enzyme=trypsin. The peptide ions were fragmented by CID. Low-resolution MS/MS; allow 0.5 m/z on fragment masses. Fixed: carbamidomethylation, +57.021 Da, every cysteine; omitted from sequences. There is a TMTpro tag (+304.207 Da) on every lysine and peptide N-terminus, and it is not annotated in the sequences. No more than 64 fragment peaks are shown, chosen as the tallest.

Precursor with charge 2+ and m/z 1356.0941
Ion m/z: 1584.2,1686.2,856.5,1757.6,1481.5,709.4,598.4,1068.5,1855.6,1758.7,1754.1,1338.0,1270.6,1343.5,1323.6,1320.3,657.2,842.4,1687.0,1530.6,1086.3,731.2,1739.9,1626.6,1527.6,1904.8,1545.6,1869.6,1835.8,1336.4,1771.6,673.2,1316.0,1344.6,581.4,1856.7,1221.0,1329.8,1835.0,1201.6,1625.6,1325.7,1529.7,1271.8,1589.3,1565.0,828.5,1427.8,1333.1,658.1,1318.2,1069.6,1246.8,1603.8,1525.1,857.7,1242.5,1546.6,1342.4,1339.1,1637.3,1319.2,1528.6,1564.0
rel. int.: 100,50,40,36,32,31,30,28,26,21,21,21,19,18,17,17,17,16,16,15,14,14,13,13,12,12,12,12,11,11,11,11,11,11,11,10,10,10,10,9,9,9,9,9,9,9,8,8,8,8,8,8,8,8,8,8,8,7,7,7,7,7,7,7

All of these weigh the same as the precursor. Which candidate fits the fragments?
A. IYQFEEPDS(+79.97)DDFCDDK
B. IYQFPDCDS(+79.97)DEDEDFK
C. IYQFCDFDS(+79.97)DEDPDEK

Chosen: B (IYQFPDCDS(+79.97)DEDEDFK). The counts of b and y ions that match are 4 for A, 13 for B and 5 for C.

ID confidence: near certain, 99%
Matched peaks: 598.4 [y2] | 842.4 [y4] | 1086.3 [y6] | 1201.6 [y7] | 1855.6 [y12] | 581.4 [b2] | 709.4 [b3] | 856.5 [b4] | 1068.5 [b6] | 1343.5 [b8] | 1625.6 [b10] | 1869.6 [b12] | 1270.6 [y8-H3PO4] | 1545.6 [y10-H3PO4] | 1626.6 [y10-NH3] | 1757.6 [y12-H3PO4] | 1904.8 [y13-H3PO4] | 1527.6 [b10-H3PO4] | 1771.6 [b12-H3PO4] | 828.5 [a4] | 857.7 [b4 M+1] | 1271.8 [y8-H3PO4 M+1] | 1344.6 [b8 M+1] | 1528.6 [b10-H3PO4 M+1] | 1546.6 [y10-H3PO4 M+1] | 1856.7 [y12 M+1]